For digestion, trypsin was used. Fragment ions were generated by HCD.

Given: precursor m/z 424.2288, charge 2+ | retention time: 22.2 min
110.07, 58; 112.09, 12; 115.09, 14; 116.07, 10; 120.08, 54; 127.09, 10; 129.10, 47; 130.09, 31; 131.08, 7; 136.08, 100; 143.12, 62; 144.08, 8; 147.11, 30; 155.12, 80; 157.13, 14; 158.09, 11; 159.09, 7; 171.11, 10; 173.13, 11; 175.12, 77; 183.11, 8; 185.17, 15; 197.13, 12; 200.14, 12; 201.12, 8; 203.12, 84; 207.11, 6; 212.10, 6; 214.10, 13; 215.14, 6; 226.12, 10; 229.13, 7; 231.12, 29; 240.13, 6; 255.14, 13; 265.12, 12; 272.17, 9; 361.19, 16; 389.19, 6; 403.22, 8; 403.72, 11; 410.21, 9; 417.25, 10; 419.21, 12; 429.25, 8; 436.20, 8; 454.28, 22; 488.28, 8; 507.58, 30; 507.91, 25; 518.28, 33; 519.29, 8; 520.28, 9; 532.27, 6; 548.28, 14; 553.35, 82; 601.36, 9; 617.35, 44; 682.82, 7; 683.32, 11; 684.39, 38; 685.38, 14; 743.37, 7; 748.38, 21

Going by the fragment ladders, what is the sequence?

The precursor ion at m/z 424.2288 carries charge 2+, so its neutral mass is 846.443 Da.

The y ions, taken from the C-terminus, build up from water plus a proton (19.018):
y1 175.12: +156.10 = R
y2 272.17: +97.05 = P
y3 419.21: +147.04 = M(+15.99)
y4 518.28: +99.07 = V
y5 617.35: +99.07 = V
y6 748.38: +131.03 = M
From the last y ion to the intact peptide (MH+): 99.07 = V

We read the b series from the N-terminus, starting from a proton (1.007):
b2 231.12: +230.11 = tentatively M + V, order unknown
b4 429.25: +198.13 = a mass that would fit V + V
MH+ less water exceeds the last b ion by 400.19, corresponding to residues left unassigned

Peptide: VMVVM[+15.9949]PR | calculated mass: 846.446 Da.

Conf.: 99%
Interpreted peaks: 112.09 [immonium R-NH3] | 158.09 [y1-NH3] | 175.12 [y1] | 203.12 [a2] | 231.12 [b2] | 255.14 [y2-NH3] | 272.17 [y2] | 419.21 [y3] | 429.25 [b4] | 454.28 [y4-CH4SO] | 518.28 [y4] | 553.35 [y5-CH4SO] | 617.35 [y5] | 748.38 [y6]